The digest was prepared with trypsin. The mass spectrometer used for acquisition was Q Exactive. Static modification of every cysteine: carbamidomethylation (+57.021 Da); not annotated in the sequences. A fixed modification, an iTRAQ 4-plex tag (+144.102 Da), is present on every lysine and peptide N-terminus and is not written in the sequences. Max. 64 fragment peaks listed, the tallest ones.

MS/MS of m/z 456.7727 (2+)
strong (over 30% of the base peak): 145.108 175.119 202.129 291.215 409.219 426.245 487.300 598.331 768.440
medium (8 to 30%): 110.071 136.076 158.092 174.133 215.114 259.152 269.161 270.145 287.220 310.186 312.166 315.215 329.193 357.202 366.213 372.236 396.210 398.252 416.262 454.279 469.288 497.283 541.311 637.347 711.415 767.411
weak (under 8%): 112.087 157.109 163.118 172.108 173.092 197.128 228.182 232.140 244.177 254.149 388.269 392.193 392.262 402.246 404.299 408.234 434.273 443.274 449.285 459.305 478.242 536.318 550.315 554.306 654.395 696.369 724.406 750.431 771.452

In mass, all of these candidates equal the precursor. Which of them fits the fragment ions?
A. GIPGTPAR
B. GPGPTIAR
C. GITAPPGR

Select C (GITAPPGR). Matched b and y fragment ions: 6 for A, 4 for B and 11 for C.

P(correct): 0.99
Assigned peaks: 175.119 -> y1, 232.140 -> y2, 329.193 -> y3, 426.245 -> y4, 497.283 -> y5, 598.331 -> y6, 711.415 -> y7, 202.129 -> b1, 315.215 -> b2, 416.262 -> b3, 487.300 -> b4, 157.109 -> y1-H2O, 158.092 -> y1-NH3, 215.114 -> y2-NH3, 312.166 -> y3-NH3, 408.234 -> y4-H2O, 409.219 -> y4-NH3, 398.252 -> b3-H2O, 469.288 -> b4-H2O, 174.133 -> a1, 287.220 -> a2, 388.269 -> a3, 459.305 -> a4, 173.092 -> TA internal, 270.145 -> TAP internal, 112.087 -> Imm-R-NH3, 145.108 -> whole tag